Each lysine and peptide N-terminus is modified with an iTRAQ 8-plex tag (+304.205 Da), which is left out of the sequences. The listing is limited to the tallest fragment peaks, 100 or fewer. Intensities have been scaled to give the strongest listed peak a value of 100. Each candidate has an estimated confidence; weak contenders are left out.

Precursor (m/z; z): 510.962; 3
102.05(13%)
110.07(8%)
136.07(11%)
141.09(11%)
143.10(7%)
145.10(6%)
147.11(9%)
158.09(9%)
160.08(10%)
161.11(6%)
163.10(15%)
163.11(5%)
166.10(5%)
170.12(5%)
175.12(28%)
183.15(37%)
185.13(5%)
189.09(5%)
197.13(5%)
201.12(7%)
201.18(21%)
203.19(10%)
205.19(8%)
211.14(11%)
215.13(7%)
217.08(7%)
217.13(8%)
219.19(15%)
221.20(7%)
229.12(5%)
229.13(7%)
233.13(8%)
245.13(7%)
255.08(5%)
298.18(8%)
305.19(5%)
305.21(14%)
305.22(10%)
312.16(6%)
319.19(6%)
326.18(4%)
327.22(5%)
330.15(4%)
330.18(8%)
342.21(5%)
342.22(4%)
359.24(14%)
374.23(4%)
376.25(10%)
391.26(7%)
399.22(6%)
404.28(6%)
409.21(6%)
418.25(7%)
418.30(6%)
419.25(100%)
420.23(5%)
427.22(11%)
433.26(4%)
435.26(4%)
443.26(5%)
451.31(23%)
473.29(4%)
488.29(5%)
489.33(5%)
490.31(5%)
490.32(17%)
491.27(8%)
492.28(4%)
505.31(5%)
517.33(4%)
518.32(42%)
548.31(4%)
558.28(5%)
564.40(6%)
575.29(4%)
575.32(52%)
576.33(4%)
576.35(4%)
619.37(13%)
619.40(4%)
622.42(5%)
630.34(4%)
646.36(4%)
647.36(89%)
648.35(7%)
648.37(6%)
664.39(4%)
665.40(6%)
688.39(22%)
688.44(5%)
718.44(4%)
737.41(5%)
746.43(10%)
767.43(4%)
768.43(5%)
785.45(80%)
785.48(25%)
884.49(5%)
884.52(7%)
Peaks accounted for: 102.05 imm E, 158.09 y(1)-NH3, 175.12 y(1), 183.15 int(PI-CO), 185.13 int(LA), 197.13 int(VP), 201.12 int(IS), 211.14 int(PI), 229.12 int(VE), 229.13 y(2)-NH3, 298.18 int(PIS), 342.21 y(3)-NH3, 359.24 y(3), 391.26 a(1), 419.25 b(1), 427.22 int(PISE), 488.29 y(4), 490.32 a(2), 518.32 b(2), 548.31 y(10)-NH3++, 558.28 y(5)-NH3, 575.32 y(5), 619.37 a(3), 630.34 b(3)-NH3, 647.36 b(3), 688.39 y(6), 746.43 b(4), 767.43 y(7)-H2O, 768.43 y(7)-NH3, 785.45 y(7), 884.52 y(8)
Proposed peptide: NVEVPISELAR (confidence 99%)
Bond coverage: 9 of 10; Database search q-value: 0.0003; Protein: Regulator of amino acid metabolism, contains ACT domain protein (TEU_01620, A0A097QRN3); Location: 38-48; Species: Thermococcus eurythermalis; Neutral mass: 1529.864 Da; Order taken from the database: L9-A10

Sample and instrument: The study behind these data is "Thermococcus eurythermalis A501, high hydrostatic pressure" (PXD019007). Sample origin: Thermococcus eurythermalis. Conditions of this sample: strain: A501; material: cells; medium: Thermococcales rich medium; genome: CP008887-CP008888. Digest: trypsin. Spectra were acquired on TripleTOF 5600.